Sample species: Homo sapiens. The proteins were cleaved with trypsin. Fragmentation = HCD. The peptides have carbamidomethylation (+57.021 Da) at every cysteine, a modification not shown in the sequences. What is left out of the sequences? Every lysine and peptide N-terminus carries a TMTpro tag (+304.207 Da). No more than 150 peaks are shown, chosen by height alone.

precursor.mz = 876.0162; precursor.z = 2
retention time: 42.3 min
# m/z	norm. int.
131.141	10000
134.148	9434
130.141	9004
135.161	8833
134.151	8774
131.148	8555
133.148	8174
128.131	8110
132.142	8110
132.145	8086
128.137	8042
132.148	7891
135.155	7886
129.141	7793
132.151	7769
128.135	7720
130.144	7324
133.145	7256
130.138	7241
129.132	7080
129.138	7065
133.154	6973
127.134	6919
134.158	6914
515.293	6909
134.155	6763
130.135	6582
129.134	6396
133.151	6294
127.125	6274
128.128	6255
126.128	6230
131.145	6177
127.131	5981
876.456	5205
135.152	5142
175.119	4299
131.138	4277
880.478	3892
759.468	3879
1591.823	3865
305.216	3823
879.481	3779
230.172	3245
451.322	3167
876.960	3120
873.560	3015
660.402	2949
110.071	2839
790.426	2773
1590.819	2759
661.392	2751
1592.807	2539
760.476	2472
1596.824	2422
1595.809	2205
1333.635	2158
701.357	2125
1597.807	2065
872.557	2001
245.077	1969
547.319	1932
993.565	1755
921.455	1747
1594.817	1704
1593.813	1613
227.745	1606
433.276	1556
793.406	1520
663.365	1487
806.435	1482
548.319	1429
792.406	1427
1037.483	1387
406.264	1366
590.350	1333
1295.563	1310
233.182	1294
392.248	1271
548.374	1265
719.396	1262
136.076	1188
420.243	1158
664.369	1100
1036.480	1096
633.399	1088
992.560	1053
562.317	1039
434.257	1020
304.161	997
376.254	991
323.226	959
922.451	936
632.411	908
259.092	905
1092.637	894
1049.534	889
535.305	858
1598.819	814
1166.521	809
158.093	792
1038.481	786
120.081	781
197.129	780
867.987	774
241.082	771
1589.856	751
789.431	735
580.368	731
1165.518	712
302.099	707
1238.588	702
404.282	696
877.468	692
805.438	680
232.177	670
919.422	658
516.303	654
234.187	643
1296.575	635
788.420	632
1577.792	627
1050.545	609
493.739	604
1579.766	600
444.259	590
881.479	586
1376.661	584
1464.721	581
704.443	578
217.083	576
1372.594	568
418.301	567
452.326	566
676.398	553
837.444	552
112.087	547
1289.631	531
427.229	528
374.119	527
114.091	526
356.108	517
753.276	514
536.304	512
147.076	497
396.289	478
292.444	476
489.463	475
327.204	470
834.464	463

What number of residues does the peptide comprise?
Residues: 10.

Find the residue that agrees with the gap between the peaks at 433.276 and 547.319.
Delta = 114.043; match: asparagine (N) (residue mass 114.043).

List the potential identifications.
QNIVLPSDEK (0.99)

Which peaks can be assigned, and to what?
126.128 (tag reporter), 127.125 (tag reporter), 127.131 (tag reporter), 127.134 (tag reporter), 128.128 (tag reporter), 128.131 (tag reporter), 128.135 (tag reporter), 128.137 (tag reporter), 129.132 (tag reporter), 129.134 (tag reporter), 129.138 (tag reporter), 129.141 (tag reporter), 130.135 (tag reporter), 130.138 (tag reporter), 130.141 (tag reporter), 130.144 (tag reporter), 131.138 (tag reporter), 131.141 (tag reporter), 131.145 (tag reporter), 131.148 (tag reporter), 132.142 (tag reporter), 132.145 (tag reporter), 132.148 (tag reporter), 132.151 (tag reporter), 133.145 (tag reporter), 133.148 (tag reporter), 133.151 (tag reporter), 133.154 (tag reporter), 134.148 (tag reporter), 134.151 (tag reporter), 134.155 (tag reporter), 134.158 (tag reporter), 135.152 (tag reporter), 135.155 (tag reporter), 135.161 (tag reporter), 305.216 (tag ion), 433.276 (b1), 451.322 (y1), 452.326 (y1+i), 547.319 (b2), 548.319 (b2+i), 580.368 (y2), 632.411 (a3), 660.402 (b3), 759.468 (b4), 760.476 (b4+i), 872.557 (b5), 879.481 (y5), 880.478 (y5+i), 881.479 (y5+2i), 992.560 (y6)

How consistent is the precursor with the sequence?
Expected m/z 876.0134; deviation +3.2 ppm.

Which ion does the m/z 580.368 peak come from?
m/z 580.368, ion y2, the last 2 residues (EK), charge 1+.

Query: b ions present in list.
b1, b2, b3, b4 and b5.

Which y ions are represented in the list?
y1, y2, y5 and y6.